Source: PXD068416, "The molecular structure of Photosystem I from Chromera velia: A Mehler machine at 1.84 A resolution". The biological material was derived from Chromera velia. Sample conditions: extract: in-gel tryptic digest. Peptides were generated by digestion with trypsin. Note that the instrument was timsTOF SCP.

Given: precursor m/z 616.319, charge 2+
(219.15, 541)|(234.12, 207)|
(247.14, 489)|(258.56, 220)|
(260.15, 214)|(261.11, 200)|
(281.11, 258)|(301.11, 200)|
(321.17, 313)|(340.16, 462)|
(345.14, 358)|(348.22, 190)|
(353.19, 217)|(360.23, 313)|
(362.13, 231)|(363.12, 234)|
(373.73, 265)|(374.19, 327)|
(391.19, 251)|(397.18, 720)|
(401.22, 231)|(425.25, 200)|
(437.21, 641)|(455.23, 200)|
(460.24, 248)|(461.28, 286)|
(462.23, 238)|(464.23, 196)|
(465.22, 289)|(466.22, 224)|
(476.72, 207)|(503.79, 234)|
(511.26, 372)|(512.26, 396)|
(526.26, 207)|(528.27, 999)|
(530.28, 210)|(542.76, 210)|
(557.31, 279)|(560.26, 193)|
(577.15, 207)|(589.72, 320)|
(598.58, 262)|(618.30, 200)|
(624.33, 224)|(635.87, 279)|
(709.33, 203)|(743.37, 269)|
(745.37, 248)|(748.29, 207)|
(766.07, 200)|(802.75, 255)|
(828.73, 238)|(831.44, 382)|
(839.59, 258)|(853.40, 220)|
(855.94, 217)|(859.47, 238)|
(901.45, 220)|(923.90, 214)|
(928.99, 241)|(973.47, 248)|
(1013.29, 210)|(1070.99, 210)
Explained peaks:
y5+ 528.27
a2+ 219.15
b2+ 247.14
y5-NH3+ 511.26
b3+ 360.23
b4+ 461.28
b5-H2O+ 557.31
b7-H2O+ 743.37
Possible sequences: {"FVLTNEGPNQL": "55%"}